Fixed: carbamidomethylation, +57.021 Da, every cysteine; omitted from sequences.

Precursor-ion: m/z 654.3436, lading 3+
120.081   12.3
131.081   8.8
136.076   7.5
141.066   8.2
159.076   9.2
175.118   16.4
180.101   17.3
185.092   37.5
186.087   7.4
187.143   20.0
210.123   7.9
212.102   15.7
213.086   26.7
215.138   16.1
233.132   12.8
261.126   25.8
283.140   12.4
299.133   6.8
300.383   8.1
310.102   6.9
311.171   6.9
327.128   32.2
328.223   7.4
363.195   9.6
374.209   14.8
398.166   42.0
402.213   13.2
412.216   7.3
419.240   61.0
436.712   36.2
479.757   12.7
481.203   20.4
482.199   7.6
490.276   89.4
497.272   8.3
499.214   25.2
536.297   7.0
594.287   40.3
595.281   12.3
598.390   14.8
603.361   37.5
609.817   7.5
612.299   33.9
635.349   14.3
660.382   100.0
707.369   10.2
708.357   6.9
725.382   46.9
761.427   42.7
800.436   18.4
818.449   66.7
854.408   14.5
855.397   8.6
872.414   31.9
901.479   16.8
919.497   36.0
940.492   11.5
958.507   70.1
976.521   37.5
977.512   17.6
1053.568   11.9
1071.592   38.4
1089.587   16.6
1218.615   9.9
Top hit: DPNATIIM[Oxidation]LGTGTGIAPFR - 99%
Matched intensity: 86%
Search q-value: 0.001
Neutral mass: 1960.009 Da
Assignments:
- y6, 660.38
- y4, 490.28
- y10-H2O, 958.51
- y8, 818.45
- y3, 419.24
- b7, 725.38
- y7, 761.43
- b4, 398.17
- b6-H2O, 594.29
- y11-H2O, 1071.59
- a2, 185.09
- y5, 603.36
- y10, 976.52
- y9, 919.50
- b6, 612.30
- b3, 327.13
- b8, 872.41
- b2, 213.09
- internal IM[Oxidation], 261.13
- b5, 499.21
- b5-H2O, 481.20
- internal TI-CO, 187.14
- y8-H2O, 800.44
- y9-H2O, 901.48
- y1, 175.12
- internal TI, 215.14
- internal PN, 212.10
- internal IIM[Oxidation], 374.21
- b8-H2O, 854.41
- y3-NH3, 402.21
- internal IM[Oxidation]-CO, 233.13
- y10-H2O^2+, 479.76
- internal PNA, 283.14
- F immonium, 120.08
- b7-H2O, 707.37
- y12-H2O, 1218.62
- internal GT, 159.08
- internal GT-CO, 131.08
- b8-NH3, 855.40
- internal PNATI, 497.27
- internal GT-H2O, 141.07
- y3^2+, 210.12
- y12-H2O^2+, 609.82
- internal TII, 328.22
- internal NA, 186.09
- y11-H2O^2+, 536.30
- b7-NH3, 708.36
- b3-NH3, 310.10
- a3, 299.13

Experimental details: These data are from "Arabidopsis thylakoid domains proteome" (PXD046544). Organism of origin: Arabidopsis thaliana. Sample details: strain: Col-0; genotype: wild type; material: thylakoid grana fraction. The peptides result from digestion with trypsin. Run on Q Exactive, fragmented with HCD.